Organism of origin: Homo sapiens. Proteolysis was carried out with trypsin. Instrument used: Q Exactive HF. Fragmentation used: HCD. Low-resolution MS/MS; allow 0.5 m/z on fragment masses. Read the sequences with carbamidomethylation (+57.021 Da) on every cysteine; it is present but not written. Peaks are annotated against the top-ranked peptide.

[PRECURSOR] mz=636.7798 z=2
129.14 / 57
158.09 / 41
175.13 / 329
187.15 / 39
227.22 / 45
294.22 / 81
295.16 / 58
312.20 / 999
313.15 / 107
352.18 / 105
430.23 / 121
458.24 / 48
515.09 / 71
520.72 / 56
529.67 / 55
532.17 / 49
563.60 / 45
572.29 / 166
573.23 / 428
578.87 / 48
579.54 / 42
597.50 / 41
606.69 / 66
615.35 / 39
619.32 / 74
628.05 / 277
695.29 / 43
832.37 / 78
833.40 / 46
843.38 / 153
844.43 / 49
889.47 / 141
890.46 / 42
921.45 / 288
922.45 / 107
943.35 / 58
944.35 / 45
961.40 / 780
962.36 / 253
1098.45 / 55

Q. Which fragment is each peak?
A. 158.09 -> y1-NH3; 175.13 -> y1; 187.15 -> b2; 294.22 -> y2-H2O; 312.20 -> y2; 430.23 -> b4; 572.29 -> y10++; 615.35 -> y5; 628.05 -> prec-H2O++; 843.38 -> y7; 844.43 -> y7 13C; 943.35 -> b9-H2O; 961.40 -> b9; 962.36 -> b9 13C; 1098.45 -> b10

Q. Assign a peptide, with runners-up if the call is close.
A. EGSRPMMGDHR
Confidence: confident

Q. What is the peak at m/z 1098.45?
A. m/z 1098.45 is due to b10, that is, the first 10 residues (EGSRPMMGDH), charge 1+.

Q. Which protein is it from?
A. Scaffold attachment factor B2 (SAFB2, Q14151), residues 785 to 795.